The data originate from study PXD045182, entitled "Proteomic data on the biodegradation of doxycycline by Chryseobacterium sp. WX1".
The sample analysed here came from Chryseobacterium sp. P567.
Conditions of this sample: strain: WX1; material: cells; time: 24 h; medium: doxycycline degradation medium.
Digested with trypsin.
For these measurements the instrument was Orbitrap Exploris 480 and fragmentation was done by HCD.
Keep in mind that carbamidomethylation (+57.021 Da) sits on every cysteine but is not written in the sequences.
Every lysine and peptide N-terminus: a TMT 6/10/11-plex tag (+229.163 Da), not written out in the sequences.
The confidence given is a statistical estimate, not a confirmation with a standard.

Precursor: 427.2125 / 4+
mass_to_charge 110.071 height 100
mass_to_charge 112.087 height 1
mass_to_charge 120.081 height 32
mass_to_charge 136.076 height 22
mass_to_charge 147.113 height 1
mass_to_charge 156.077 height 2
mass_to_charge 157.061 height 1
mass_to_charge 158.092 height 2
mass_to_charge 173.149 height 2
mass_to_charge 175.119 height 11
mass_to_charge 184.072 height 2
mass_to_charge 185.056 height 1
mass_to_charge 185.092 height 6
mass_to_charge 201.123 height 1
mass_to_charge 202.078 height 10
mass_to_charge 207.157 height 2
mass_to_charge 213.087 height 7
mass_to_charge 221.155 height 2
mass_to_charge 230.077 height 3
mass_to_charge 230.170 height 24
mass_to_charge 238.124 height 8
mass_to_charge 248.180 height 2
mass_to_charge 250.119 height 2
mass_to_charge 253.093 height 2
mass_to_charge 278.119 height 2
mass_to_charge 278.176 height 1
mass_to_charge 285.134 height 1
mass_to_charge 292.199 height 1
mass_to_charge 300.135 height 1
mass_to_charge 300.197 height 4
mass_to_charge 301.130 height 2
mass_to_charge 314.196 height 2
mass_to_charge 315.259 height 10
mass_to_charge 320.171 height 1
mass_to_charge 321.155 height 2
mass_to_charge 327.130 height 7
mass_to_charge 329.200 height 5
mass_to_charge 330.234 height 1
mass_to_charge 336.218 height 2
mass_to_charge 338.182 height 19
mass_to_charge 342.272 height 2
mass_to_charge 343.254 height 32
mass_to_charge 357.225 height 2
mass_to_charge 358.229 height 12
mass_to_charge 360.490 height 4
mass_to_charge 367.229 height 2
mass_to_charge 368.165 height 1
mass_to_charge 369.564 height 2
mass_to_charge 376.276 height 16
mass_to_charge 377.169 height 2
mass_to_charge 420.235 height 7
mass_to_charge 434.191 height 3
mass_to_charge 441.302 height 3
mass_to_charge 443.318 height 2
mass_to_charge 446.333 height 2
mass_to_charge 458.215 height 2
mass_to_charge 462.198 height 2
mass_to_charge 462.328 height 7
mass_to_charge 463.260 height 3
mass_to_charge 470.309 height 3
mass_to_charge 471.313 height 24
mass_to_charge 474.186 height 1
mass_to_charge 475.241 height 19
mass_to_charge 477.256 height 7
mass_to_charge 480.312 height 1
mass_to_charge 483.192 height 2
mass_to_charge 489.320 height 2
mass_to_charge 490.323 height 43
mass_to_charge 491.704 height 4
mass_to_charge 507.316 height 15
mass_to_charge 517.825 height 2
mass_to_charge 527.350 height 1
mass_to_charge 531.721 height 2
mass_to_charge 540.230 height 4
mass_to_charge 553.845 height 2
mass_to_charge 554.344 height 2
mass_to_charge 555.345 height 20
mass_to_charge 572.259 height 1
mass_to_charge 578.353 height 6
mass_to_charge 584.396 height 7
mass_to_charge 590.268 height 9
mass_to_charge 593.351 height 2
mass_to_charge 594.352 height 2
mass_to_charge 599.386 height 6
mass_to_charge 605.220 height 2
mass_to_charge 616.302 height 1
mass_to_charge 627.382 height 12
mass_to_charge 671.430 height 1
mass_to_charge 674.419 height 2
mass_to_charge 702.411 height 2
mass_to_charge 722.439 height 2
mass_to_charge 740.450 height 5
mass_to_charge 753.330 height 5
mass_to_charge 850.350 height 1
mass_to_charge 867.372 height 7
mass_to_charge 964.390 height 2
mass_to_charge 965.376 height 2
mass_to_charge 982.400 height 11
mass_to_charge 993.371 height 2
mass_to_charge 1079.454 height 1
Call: IFHPDNYDHYR
Estimated confidence: 99%
Formula: C76[13C]4H109N20[15N]O21; Error: -0.1 ppm; Intensity explained: 70%; Cleavages seen: 10 of 10
What each peak is: 110.071 = imm H; 112.087 = imm R-NH3; 120.081 = imm F; 136.076 = imm Y; 158.092 = y1-NH3; 175.119 = y1; 185.092 = internal PD-CO; 213.087 = internal PD; 230.077 = internal DN; 230.170 = intact tag; 238.124 = y3++; 253.093 = internal DH; 285.134 = internal FH; 301.130 = internal HY; 314.196 = b3++; 315.259 = a1; 320.171 = y2-H2O; 321.155 = y2-NH3; 327.130 = internal PDN; 338.182 = y2; 343.254 = b1; 360.490 = y8+++; 368.165 = y5-H2O++; 377.169 = y5++; 420.235 = b5++; 434.191 = y6++; 458.215 = y3-NH3; 462.328 = a2; 475.241 = y3; 477.256 = b6++; 483.192 = y7-NH3++; 490.323 = b2; 491.704 = y7++; 531.721 = y8-NH3++; 540.230 = y8++; 572.259 = y4-H2O; 590.268 = y4; 599.386 = a3; 605.220 = internal PDNYD; 616.302 = b8++; 627.382 = b3; 753.330 = y5; 850.350 = y6-NH3; 867.372 = y6; 964.390 = y7-H2O; 965.376 = y7-NH3; 982.400 = y7; 1079.454 = y8